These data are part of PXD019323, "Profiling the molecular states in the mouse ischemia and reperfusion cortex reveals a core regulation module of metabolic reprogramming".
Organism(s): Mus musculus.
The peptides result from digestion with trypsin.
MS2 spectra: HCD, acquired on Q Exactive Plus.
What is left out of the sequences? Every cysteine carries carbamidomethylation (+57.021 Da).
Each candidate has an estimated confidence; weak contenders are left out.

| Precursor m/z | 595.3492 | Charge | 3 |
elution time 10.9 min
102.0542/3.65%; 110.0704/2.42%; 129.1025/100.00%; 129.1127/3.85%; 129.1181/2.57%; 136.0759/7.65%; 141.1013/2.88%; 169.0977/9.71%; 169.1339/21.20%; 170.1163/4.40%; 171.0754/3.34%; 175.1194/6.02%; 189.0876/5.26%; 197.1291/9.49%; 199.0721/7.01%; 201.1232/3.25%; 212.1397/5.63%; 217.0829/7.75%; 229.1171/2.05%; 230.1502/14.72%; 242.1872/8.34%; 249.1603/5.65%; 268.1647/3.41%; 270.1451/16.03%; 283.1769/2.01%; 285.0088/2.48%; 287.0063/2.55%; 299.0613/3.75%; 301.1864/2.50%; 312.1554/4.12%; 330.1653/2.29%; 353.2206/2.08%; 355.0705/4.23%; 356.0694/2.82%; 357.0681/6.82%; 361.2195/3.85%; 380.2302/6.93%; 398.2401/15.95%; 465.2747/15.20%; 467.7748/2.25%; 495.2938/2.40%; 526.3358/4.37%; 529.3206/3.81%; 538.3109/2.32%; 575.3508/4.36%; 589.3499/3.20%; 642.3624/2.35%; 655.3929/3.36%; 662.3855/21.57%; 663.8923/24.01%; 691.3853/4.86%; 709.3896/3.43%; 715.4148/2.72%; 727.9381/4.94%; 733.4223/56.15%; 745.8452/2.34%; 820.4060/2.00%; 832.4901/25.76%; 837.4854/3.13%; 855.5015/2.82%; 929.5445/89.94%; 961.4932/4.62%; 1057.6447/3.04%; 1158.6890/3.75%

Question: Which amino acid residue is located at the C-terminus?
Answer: Arginine [R].

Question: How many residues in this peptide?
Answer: 16 residues long.

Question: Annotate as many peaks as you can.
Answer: {"102.0542": "a1", "129.1127": "Imm-R", "141.1013": "int. PA-28", "169.0977": "int. PA", "169.1339": "int. PV-28", "175.1194": "y1", "189.0876": "a2", "197.1291": "int. PV", "199.0721": "b2-18", "201.1232": "int. SL", "212.1397": "int. TK-18", "217.0829": "b2", "230.1502": "int. TK", "242.1872": "int. LK", "268.1647": "int. PVA", "270.1451": "int. PAT", "283.1769": "int. ATK-18", "301.1864": "int. ATK", "312.1554": "b3-18", "330.1653": "b3", "361.2195": "y3", "398.2401": "int. KPAT", "465.2747": "y8^2", "467.7748": "b9-18^2", "495.2938": "int. PATKP", "529.3206": "y9^2", "575.3508": "y4", "589.3499": "prec-18^3", "662.3855": "y5", "663.8923": "y12^2", "709.3896": "b7-18", "715.4148": "y6-18", "727.9381": "y13^2", "733.4223": "y6", "832.4901": "y7", "837.4854": "b8-18", "855.5015": "b8", "929.5445": "y8", "1057.6447": "y9", "1158.6890": "y10"}

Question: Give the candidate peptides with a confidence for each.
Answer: ESLKPATKPVASK[hydroxyisobutyryl]SVR
Probability correct: 0.90

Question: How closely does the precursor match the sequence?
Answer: Compared with the calculated m/z (595.3474), the error amounts to +3.0 ppm.

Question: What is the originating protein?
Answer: Microtubule-associated protein 1B (Map1b, P14873), residues 543 to 558.

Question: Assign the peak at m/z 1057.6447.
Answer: The signal at m/z 1057.6447 corresponds to y9, namely the last 9 residues (KPVASKSVR), charge 1+.